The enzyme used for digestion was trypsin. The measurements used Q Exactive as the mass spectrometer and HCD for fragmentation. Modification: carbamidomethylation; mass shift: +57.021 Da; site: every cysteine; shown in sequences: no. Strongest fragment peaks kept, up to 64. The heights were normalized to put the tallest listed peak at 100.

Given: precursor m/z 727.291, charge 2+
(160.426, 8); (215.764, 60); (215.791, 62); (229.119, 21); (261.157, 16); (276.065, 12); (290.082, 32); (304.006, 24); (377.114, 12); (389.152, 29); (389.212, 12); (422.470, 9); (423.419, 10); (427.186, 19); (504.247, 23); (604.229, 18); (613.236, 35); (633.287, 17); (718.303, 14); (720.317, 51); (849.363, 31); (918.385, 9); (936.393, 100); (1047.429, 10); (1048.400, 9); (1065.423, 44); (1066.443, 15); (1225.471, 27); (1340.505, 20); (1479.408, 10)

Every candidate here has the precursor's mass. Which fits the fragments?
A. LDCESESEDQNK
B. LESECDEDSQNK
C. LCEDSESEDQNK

A, which is LDCESESEDQNK.

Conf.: very high
Peak labels:
| m/z | ion |
|---|---|
| 261.16 | y2 |
| 389.21 | y3 |
| 504.25 | y4 |
| 633.29 | y5 |
| 720.32 | y6 |
| 849.36 | y7 |
| 936.39 | y8 |
| 1065.42 | y9 |
| 1225.47 | y10 |
| 613.24 | y10(2+) |
| 1340.51 | y11 |
| 229.12 | b2 |
| 389.15 | b3 |
| 918.39 | y8-H2O |
| 1047.43 | y9-H2O |
| 1048.40 | y9-NH3 |
| 604.23 | y10-H2O(2+) |
| 276.07 | internal-DC |
| 290.08 | internal-CE |
| 377.11 | internal-CES |